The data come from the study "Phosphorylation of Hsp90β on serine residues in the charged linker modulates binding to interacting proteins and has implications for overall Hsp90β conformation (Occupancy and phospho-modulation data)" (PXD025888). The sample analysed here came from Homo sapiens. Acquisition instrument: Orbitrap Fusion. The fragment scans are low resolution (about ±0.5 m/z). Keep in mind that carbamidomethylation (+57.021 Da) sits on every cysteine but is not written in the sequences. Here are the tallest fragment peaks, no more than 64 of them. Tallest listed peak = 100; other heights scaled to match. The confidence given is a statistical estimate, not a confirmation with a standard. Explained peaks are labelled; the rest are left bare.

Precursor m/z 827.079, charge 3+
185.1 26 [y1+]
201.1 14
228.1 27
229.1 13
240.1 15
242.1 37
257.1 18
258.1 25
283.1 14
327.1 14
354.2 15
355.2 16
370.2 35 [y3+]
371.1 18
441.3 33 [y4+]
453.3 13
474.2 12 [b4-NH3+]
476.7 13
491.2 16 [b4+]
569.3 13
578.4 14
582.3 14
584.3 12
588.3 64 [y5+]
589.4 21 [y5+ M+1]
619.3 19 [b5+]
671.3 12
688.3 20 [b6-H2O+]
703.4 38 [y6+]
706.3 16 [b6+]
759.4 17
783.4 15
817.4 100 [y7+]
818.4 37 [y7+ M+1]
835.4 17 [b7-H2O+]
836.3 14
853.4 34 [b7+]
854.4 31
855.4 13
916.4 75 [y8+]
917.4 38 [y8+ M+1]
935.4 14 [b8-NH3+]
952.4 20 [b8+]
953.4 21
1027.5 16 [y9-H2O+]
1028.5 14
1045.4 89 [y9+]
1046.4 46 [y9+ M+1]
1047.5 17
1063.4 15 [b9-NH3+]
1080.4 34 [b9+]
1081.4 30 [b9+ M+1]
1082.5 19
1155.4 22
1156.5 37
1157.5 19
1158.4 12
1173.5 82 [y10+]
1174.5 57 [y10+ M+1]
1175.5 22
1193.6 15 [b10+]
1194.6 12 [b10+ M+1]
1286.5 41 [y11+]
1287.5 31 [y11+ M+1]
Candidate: FSQQQSFVQILQEVNDFAGQR[+10.0083]
Confidence: confident, 99%
PTMs: a heavy SILAC label on R21
Monoisotopic mass: 2478.2167 Da
Bonds covered: 16 of 20
From protein: Cdc42-interacting protein 4 (TRIP10, Q15642)
Residues: 67-87
Measured neutral mass: 2478.215 Da